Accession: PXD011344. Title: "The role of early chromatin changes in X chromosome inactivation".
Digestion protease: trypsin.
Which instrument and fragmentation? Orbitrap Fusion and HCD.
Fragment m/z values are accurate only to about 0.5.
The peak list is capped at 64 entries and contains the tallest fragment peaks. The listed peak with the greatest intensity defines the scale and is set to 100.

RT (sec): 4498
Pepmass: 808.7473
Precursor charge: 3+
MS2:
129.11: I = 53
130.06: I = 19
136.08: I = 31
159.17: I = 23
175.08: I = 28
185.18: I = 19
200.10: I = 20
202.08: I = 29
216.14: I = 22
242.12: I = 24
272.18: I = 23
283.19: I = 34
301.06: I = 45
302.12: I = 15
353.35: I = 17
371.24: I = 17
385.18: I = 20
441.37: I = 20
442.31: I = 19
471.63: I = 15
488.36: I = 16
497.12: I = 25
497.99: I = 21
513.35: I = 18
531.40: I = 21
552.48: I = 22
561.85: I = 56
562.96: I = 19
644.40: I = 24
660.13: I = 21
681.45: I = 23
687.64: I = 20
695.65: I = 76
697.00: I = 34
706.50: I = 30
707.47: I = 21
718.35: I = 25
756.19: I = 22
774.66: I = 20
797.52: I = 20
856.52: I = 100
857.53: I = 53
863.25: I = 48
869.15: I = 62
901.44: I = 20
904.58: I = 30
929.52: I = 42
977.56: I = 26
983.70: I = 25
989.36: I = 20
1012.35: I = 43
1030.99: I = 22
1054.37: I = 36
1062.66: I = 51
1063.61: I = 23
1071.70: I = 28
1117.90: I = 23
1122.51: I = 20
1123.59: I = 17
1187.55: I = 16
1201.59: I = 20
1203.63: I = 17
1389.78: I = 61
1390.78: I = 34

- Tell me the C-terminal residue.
  Arginine, symbol R.

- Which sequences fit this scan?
  NSVTGGTAAFEPSLDYCVVKIPR
Certainty: secure, 99%

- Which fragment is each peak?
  [(136.08, "immonium Y"), (175.08, "y_1"), (202.08, "b_2"), (272.18, "y_2"), (283.19, "b_3-H2O"), (301.06, "b_3"), (385.18, "y_3 or b_4-NH3"), (513.35, "y_4"), (695.65, "y_12^2"), (869.15, "y_15^2"), (904.58, "y_16^2"), (977.56, "y_8"), (983.70, "y_18^2"), (1012.35, "y_19^2"), (1062.66, "y_20^2"), (1201.59, "b_13-H2O"), (1389.78, "y_12"), (1390.78, "y_12+i")]